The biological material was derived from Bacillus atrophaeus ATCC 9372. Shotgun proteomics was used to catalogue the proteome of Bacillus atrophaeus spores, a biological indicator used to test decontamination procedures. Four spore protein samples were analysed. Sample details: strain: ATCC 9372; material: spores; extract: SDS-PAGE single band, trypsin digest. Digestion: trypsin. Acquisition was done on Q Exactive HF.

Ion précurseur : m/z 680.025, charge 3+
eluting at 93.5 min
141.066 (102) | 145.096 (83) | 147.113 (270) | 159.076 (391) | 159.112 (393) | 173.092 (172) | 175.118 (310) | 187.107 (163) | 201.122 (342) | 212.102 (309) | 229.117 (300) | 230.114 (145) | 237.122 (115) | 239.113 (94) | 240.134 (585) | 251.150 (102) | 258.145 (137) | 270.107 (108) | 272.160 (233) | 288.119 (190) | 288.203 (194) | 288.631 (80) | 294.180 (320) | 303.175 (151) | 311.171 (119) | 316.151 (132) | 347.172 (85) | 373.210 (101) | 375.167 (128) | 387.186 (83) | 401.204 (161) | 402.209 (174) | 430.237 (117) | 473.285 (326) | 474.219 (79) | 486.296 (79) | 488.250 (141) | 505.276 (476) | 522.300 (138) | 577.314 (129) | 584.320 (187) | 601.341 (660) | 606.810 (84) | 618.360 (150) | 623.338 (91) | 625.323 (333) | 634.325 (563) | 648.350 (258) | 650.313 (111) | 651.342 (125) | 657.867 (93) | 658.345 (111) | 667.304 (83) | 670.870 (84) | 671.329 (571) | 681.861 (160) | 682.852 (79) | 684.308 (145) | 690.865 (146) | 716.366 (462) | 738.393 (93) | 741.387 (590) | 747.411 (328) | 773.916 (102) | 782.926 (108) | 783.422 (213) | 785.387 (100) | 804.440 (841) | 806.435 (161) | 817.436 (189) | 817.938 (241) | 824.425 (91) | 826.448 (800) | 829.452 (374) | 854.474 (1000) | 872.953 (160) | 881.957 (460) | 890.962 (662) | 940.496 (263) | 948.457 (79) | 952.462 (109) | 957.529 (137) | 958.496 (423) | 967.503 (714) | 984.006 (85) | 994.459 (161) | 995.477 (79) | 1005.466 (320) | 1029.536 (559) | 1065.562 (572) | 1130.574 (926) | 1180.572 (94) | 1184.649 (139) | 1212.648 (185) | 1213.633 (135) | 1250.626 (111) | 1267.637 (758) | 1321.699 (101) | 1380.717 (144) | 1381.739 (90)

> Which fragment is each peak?
b2-18: 141.066
TA-28 internal: 145.096
b2: 159.076
SV-28 internal: 159.112
TA internal: 173.092
y1: 175.118
SV internal: 187.107
VE-28 internal: 201.122
VE internal: 229.117
HT internal: 239.113
b3-18: 240.134
IH internal: 251.150
b3: 258.145
ESA-18 internal: 270.107
SAL internal: 272.160
ESA internal: 288.119
y2: 303.175
SVE internal: 316.151
b4: 387.186
ESAL internal: 401.204
y4: 473.285
b5: 474.219
b10^2: 505.276
y5-17: 584.320
y5: 601.341
y11-18^2: 625.323
y11^2: 634.325
b7: 658.345
y12-18^2: 681.861
y12^2: 690.865
y6: 716.366
y13-18^2: 738.393
y13^2: 747.411
y14-18^2: 773.916
y14^2: 782.926
y15-18^2: 817.436
y15-17^2: 817.938
y15^2: 826.448
y7: 829.452
y16-18^2: 881.957
y16^2: 890.962
y17^2: 940.496
y8: 958.496
y18^2: 984.006
y9: 1029.536
y10: 1130.574
y11-17: 1250.626
y11: 1267.637
y12: 1380.717

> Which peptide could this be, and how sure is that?
* ASVESALIHTAELDQGIQR	high

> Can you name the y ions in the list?
y1, y2, y4, y5, y6, y7, y8, y9, y10, y11, y12, y13, y14, y15, y16, y17 and y18.